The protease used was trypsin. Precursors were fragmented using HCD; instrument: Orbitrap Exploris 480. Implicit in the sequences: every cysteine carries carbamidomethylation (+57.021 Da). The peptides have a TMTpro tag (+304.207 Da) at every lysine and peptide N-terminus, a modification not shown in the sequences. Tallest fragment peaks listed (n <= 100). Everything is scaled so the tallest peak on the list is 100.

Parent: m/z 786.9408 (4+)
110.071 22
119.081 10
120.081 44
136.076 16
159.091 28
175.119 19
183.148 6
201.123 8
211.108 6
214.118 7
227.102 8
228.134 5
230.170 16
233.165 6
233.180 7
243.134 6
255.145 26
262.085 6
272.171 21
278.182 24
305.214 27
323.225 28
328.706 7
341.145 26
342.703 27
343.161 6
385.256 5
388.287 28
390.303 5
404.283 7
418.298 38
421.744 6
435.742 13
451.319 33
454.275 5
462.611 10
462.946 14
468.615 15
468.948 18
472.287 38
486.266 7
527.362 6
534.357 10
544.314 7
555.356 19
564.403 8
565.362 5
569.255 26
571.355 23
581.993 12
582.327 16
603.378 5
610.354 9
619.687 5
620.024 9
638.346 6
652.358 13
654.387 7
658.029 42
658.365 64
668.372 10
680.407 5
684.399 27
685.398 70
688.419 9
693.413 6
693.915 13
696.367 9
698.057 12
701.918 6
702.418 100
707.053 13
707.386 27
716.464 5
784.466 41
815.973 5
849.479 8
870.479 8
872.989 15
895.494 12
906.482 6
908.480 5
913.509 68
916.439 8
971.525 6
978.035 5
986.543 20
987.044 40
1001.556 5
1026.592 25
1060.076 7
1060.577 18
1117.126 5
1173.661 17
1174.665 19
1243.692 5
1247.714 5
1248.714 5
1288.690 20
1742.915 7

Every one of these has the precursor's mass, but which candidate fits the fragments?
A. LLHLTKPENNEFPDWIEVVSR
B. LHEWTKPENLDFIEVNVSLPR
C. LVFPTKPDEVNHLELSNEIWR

The answer is B. b and y ions that find a matching peak: 3 for A, 28 for B and 2 for C.

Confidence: confident, 99%
Matched peaks:
110.071 → imm. H
120.081 → imm. F
159.091 → imm. W
175.119 → y1
201.123 → int. SL
214.118 → int. VN
227.102 → int. PE
228.134 → y4-NH3^2
243.134 → int. IE
255.145 → y2-NH3
272.171 → y2
278.182 → b2^2
305.214 → tag ion
341.145 → int. PEN
342.703 → b3^2
343.161 → int. NLD
385.256 → y3
390.303 → a1
418.298 → b1
435.742 → b4^2
454.275 → y4-H2O
468.615 → b6^3
468.948 → b6^3 isotope
472.287 → y4
486.266 → b5^2
527.362 → a2
534.357 → int. TK
555.356 → b2
569.255 → int. PENLD
571.355 → y5
581.993 → b9^3
582.327 → b9^3 isotope
619.687 → b10^3
620.024 → b10^3 isotope
658.029 → b11^3
658.365 → b11^3 isotope
668.372 → y6-NH3
684.399 → b3
685.398 → y6
693.413 → b6-H2O^2
702.418 → b6^2
707.053 → b12^3
707.386 → b12^3 isotope
784.466 → y7
849.479 → int. EWTK
870.479 → b4
895.494 → y8-H2O
913.509 → y8
971.525 → b5
978.035 → b11-NH3^2
986.543 → b11^2
987.044 → b11^2 isotope
1026.592 → y9
1060.076 → b12^2
1060.577 → b12^2 isotope
1173.661 → y10
1174.665 → y10 isotope
1288.690 → y11